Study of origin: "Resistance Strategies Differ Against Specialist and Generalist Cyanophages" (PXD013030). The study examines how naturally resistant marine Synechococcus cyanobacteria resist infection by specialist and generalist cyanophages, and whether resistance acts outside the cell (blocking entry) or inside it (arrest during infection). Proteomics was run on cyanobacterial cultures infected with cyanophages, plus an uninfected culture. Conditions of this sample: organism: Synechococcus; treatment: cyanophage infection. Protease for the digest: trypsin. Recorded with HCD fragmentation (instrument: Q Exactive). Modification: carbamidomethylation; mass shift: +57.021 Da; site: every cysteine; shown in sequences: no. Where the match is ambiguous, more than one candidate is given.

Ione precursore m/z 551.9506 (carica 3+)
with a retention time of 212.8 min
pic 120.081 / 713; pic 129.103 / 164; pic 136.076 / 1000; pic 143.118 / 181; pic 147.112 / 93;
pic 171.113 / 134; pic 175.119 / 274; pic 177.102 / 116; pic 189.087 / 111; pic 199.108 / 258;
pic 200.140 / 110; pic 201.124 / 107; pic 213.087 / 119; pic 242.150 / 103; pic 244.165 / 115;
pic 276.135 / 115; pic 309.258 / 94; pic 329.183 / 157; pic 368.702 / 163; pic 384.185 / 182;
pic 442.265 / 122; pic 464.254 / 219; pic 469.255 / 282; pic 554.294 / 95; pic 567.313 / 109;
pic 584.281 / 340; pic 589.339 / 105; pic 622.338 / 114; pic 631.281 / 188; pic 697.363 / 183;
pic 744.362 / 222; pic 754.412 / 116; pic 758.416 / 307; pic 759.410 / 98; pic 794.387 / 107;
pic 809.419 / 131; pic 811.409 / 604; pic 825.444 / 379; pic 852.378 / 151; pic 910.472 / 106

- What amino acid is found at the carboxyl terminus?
  R (arginine).

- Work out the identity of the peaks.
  [(120.081, "imm(F)"), (175.119, "y1"), (276.135, "b2"), (469.255, "y3"), (584.281, "y4"), (631.281, "b7"), (697.363, "y5"), (744.362, "b8"), (794.387, "y6-NH3"), (811.409, "y6"), (910.472, "y7")]

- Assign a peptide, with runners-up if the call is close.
  FQSPGGGLVNLDFFR
Est. probability: 0.99

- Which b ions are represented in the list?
  b2, b7 and b8.

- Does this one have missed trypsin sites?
  No, none.